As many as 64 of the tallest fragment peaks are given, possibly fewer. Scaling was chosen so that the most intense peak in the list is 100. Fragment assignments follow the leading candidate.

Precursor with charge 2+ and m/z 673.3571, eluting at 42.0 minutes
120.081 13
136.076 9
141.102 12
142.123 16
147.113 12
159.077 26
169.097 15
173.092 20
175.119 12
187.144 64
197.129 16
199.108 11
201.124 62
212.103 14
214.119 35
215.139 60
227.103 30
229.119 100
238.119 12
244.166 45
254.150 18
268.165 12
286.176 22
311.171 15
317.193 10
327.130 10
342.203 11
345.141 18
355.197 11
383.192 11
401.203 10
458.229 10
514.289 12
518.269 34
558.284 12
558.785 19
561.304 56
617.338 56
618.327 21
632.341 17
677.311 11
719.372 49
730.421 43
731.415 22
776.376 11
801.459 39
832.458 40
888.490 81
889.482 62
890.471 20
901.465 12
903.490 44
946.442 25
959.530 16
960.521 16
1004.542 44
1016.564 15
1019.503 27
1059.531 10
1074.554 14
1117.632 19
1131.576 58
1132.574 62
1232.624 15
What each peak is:
175.12 y1 +R
317.19 y3 +AA
518.27 y5 +SN
617.34 y6 +V
730.42 y7 +I
801.46 y8 +A
888.49 y9 +S
959.53 y10 +A
1074.55 y11 +N[Deamidated]
1131.58 y12 +G
1232.62 y13 +T
215.14 b2 +IT
458.23 b5 +GN[Deamidated]A
197.13 b2-H2O
254.15 b3-H2O
187.14 a2
244.17 a3
345.14 int. TGN[Deamidated]A
1132.57 y12 M+1
Best hit: ITGN[Deamidated]ASAIVSNAAR [almost certain, 98%]
PTMs: deamidation on N4
Theoretical neutral mass: 1344.6997 Da
Precursor error: -0.1 ppm
Matched intensity: 39%
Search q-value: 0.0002
Source protein: C-phycocyanin beta subunit (cpcB, Q54714)
Species: Synechocystis sp.
Observed mass: 1344.700 Da
Order not shown by the fragments: S10-N11

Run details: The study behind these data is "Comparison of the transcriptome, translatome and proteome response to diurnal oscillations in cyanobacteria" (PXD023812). The biological material was derived from Synechocystis sp. PCC 6803 substr. GT-I. Recorded for this sample: strain: PCC 6803 substrain GT-I; material: cells; medium: BG-11; setting: turbidostat photobioreactor, artificial day-night light regime, 7% CO2. Enzymatic digestion was performed using trypsin. Acquired on Q Exactive HF with HCD.